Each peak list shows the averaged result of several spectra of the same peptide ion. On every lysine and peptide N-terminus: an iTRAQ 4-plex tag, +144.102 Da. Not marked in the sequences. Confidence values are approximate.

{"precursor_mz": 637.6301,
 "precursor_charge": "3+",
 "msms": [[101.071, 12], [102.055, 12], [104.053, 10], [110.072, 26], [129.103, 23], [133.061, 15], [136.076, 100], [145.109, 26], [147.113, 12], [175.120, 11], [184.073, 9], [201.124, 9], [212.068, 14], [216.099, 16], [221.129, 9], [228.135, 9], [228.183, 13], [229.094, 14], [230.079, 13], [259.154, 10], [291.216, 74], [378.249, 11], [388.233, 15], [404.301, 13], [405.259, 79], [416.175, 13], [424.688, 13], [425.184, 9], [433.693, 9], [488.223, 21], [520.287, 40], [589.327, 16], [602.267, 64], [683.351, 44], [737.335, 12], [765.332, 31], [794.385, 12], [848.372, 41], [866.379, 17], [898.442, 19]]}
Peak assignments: 291.216 [y1 +K] | 405.259 [y2 +N] | 520.287 [y3 +D] | 683.351 [y4 +Y] | 898.442 [y6 +SQ] | 488.223 [b3 +DNN] | 602.267 [b4 +N] | 765.332 [b5 +Y] | 866.379 [b6 +T] | 388.233 [y2-NH3] | 794.385 [y5-NH3] | 848.372 [b6-H2O] | 737.335 [a5] | 216.099 [int SQ] | 229.094 [int NN] | 230.079 [int DN] | 101.071 [Imm-Q] | 136.076 [Imm-Y] | 145.109 [tag ion]
Candidate peptides:
  DNNNYTFSQYDNK, confident, 99%
Modified residues: only the fixed ones | Chemical formula: C77[13C]6H119N21[15N]2O29 | Calculated monoisotopic mass: 1909.8686 Da | Intensity explained: 71% | Backbone bonds with an ion: 9 of 12 | Residues whose order the peaks leave open: D1-N3, S8-Q9

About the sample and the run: The sample was taken from Plasmodium falciparum. Fragment ions were generated by HCD.